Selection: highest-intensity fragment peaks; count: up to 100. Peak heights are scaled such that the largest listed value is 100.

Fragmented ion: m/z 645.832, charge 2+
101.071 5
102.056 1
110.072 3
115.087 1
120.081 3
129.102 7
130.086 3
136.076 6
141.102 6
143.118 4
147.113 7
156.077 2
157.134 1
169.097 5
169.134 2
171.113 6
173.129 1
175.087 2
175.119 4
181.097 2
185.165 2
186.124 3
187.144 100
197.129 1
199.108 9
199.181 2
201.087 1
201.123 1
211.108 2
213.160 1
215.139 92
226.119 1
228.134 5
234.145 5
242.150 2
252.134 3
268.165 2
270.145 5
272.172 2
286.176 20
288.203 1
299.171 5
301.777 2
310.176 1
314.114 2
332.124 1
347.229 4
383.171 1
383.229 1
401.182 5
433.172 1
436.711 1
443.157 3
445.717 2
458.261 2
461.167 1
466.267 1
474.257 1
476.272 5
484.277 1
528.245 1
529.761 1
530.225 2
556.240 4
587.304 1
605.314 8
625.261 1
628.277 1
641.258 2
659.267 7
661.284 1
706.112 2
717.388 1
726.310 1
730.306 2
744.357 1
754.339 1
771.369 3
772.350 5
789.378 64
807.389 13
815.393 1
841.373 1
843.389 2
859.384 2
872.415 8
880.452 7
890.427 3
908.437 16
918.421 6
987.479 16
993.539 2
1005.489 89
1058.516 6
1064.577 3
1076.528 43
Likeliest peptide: TLAPTW(ox)EELSK
How sure: 0.90
Competing matches: n/a
Elemental formula: C58H91N13O20 | Calculated mass: 1289.6503 Da | Intensity explained: 83% | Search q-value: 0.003 | Protein: Thioredoxin domain-containing protein 5 (TXNDC5, Q8NBS9) | Residues: 355-365 | Taxon: Homo sapiens | Residues the ladder does not order: T1-L2
Fragment ions:
mz,ion
147.11,y1
234.15,y2
347.23,y3
476.27,y4
605.31,y5
807.39,y6
908.44,y7
1005.49,y8
1076.53,y9
215.14,b2
286.18,b3
383.23,b4
484.28,b5
815.39,b7
129.10,y1-H2O
130.09,y1-NH3
458.26,y4-H2O
587.30,y5-H2O
789.38,y6-H2O
890.43,y7-H2O
445.72,y7-H2O 2+
987.48,y8-H2O
1058.52,y9-H2O
529.76,y9-H2O 2+
197.13,b2-H2O
268.17,b3-H2O
466.27,b5-H2O
187.14,a2
141.10,internal AP-CO
169.10,internal AP
171.11,internal PT-CO
173.13,internal LS-CO
181.10,internal PT-H2O
199.11,internal PT
201.12,internal LS
252.13,internal APT-H2O
270.15,internal APT
314.11,internal W(ox)E-H2O
332.12,internal W(ox)E
383.17,internal PTW(ox)-H2O
401.18,internal PTW(ox)
433.17,internal TW(ox)E
443.16,internal W(ox)EE-H2O
461.17,internal W(ox)EE
530.23,internal PTW(ox)E
659.27,internal PTW(ox)EE
772.35,internal PTW(ox)EEL
102.06,Imm-E

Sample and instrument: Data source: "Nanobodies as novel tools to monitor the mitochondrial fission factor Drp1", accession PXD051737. Origin (species): Homo sapiens. Sample conditions: strain: HEK293; material: cell lysate pull-down (bound fraction); extract: nanotrap immunoprecipitation. Protein digestion was performed with trypsin. Measured on Q Exactive HF. Peaks come from MaxQuant's processed lists, in which most multiply charged fragments are given as 1+.